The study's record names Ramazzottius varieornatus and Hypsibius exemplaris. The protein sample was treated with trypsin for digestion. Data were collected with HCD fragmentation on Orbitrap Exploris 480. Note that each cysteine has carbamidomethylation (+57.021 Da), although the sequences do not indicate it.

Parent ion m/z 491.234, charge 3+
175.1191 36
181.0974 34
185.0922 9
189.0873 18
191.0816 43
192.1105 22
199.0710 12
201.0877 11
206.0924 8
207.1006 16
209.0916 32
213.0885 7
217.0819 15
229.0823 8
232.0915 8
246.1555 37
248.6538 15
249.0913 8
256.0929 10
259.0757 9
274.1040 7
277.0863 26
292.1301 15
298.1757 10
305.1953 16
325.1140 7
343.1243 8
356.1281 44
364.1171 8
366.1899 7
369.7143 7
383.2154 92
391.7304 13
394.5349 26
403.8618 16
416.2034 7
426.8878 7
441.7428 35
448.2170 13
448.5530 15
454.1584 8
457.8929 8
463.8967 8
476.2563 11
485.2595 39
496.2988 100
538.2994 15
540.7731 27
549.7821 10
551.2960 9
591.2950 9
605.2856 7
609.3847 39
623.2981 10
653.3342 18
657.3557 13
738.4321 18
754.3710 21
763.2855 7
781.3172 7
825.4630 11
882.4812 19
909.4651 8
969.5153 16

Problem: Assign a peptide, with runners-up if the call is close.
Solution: EPM(ox)ESGSEILHAR (firm)

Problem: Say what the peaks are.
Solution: {"175.12": "y(1)", "189.09": "internal ES-CO", "192.11": "y(3)++", "199.07": "internal ES-H2O", "209.09": "b(2)-H2O", "217.08": "internal ES", "232.09": "internal SGS", "246.16": "y(2)", "248.65": "y(4)++", "249.09": "internal M(ox)E-CO", "256.09": "internal ESG-H2O", "259.08": "internal M(ox)E-H2O", "274.10": "internal ESG", "277.09": "internal M(ox)E", "305.20": "y(5)++", "356.13": "b(3)-H2O", "364.12": "internal M(ox)ES", "366.19": "y(3)-NH3", "369.71": "y(6)++", "383.22": "y(3)", "441.74": "y(8)++", "448.22": "y(12)+++", "448.55": "y(12)+++ M+1", "476.26": "y(9)-H2O++", "485.26": "y(9)++", "496.30": "y(4)", "540.77": "y(10)-H2O++", "549.78": "y(10)++", "591.30": "y(11)-CH4SO++", "609.38": "y(5)", "623.30": "y(11)++", "738.43": "y(6)", "825.46": "y(7)", "882.48": "y(8)", "969.52": "y(9)"}